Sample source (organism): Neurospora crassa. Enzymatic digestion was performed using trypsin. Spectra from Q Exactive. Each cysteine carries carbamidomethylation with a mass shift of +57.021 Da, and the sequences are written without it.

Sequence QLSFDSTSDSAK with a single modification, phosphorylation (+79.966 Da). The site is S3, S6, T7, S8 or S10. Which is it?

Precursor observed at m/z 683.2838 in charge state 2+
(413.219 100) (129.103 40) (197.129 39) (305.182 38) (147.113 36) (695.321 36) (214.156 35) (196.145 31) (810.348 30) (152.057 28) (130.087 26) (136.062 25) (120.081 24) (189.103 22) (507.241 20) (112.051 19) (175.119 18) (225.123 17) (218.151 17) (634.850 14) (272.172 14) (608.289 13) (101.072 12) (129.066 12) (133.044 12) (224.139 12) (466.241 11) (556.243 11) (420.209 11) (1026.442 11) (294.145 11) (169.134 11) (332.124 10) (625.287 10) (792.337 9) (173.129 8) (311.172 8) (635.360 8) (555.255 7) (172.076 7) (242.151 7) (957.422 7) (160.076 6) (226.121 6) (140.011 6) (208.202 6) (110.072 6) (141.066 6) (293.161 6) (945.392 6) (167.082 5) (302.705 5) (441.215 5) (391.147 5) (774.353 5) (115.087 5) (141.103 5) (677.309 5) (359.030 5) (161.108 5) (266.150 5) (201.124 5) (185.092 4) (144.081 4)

On the basis of y7+ at 695.321, y8+ at 810.348 and y9+ at 957.422, the site that fits is S3, not S6. Placement on S3 fits y6+ at 608.289, y7+ at 695.321 and y8+ at 810.348; placement on T7 does not. Ion(s) y5+ at 507.241, y7+ at 695.321 and y8+ at 810.348: match for S3, no match for S8. The modification is located at S3, i.e. QLS(ph)FDSTSDSAK.

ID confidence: 99%
Peak assignments: 101.072 a1+, 120.081 imm. F, 129.103 y1-H2O+, 130.087 y1-NH3+, 147.113 y1+, 201.124 y2-NH3+, 214.156 a2+, 218.151 y2+, 224.139 b2-H2O+, 225.123 b2-NH3+, 242.151 b2+, 305.182 y3+, 311.172 b3-H3PO4+, 391.147 DSTS internal, 420.209 y4+, 507.241 y5+, 608.289 y6+, 677.309 y7-H2O+, 695.321 y7+, 792.337 y8-H2O+, 810.348 y8+, 957.422 y9+, 1026.442 y10-H3PO4+